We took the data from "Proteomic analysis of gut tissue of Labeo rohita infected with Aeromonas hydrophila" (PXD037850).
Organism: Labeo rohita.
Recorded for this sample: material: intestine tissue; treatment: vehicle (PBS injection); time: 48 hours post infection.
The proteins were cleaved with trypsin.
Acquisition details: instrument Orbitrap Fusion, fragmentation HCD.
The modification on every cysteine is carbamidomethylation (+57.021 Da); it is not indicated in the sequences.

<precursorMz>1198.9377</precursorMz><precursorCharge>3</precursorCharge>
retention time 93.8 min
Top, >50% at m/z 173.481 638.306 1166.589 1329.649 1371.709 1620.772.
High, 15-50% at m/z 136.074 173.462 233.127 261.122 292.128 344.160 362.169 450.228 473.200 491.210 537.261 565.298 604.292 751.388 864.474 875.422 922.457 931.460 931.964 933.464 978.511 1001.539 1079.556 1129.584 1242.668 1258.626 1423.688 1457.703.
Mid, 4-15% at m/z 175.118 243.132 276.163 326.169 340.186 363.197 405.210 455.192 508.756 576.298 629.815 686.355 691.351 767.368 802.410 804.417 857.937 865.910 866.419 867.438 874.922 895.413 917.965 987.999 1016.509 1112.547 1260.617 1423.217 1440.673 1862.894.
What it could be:
1. IPEVPHGATVQIEPYTEIYQYSTNLITSSSTR 99%
PTMs: none; Formula: C160H248N40O54; Error: +0.6 ppm; Intensity explained: 78%
Peak identities: {"imm. Y": 136.074, "y1": 175.118, "int PY-CO": 233.127, "int IE": 243.132, "int PY": 261.122, "y2": 276.163, "int YQ": 292.128, "int PEV": 326.169, "b3": 340.186, "int PYT-H2O": 344.160, "int PYT": 362.169, "y3": 363.197, "int IYQ": 405.210, "y4": 450.228, "int YQY": 455.192, "int EPYT": 491.210, "y5": 537.261, "b11(2+)": 565.298, "int PYTEI": 604.292, "y6": 638.306, "b13(2+)": 686.355, "y7": 751.388, "b16-H2O(2+)": 857.937, "y8": 864.474, "y15(2+)": 867.438, "b17-H2O(2+)": 922.457, "b17(2+)": 931.460, "y16(2+)": 931.964, "y9": 978.511, "b18(2+)": 987.999, "b10": 1001.539, "y10": 1079.556, "y19(2+)": 1112.547, "b11": 1129.584, "y11": 1166.589, "b12": 1242.668, "b22(2+)": 1258.626, "y12": 1329.649, "b13": 1371.709, "y13-NH3": 1440.673, "y13": 1457.703, "y14": 1620.772, "y16": 1862.894}